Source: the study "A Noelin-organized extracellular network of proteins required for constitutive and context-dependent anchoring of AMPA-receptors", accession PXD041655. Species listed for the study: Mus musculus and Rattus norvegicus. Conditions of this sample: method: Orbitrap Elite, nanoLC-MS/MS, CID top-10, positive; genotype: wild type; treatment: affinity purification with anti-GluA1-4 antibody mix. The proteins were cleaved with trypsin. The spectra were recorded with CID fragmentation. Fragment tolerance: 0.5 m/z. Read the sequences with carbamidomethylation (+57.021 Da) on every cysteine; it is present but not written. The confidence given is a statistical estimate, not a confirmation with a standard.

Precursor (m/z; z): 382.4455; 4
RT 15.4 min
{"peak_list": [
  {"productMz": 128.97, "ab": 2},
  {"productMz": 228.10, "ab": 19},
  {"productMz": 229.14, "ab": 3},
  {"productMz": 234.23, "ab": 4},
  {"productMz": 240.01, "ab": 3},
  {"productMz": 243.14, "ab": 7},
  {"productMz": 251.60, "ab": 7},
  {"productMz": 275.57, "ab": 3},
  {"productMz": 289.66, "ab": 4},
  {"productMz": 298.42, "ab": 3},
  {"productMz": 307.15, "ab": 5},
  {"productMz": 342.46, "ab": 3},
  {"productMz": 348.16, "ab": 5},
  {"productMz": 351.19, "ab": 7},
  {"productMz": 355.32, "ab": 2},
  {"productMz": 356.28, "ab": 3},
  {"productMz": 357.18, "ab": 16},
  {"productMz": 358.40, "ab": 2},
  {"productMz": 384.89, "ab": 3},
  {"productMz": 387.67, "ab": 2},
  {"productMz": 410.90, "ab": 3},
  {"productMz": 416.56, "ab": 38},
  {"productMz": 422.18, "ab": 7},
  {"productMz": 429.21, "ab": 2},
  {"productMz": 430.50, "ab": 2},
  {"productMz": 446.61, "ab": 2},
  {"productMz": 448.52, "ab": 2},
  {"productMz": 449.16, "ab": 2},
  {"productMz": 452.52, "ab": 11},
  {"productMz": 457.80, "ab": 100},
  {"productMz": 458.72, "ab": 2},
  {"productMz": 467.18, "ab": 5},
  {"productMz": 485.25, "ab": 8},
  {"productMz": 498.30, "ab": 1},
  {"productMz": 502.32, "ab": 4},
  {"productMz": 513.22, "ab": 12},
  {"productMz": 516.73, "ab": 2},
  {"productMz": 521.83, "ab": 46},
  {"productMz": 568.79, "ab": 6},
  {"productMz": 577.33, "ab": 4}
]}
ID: RAEQQGRPDDNLK
Reliability: very high
Molecular formula: C61H103N23O23
Calculated monoisotopic mass: 1525.7597 Da
Mass error: -4.5 ppm
Matched intensity: 58%
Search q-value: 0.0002
Precursor neutral mass: 1525.753 Da
Annotated peaks:
| m/z | ion |
|---|---|
| 228.10 | b2 |
| 351.19 | y6++ |
| 357.18 | b3 |
| 457.80 | y8++ or y12+++ |
| 485.25 | b4 |
| 513.22 | y9-NH3++ or y9-H2O++ |
| 521.83 | y9++ |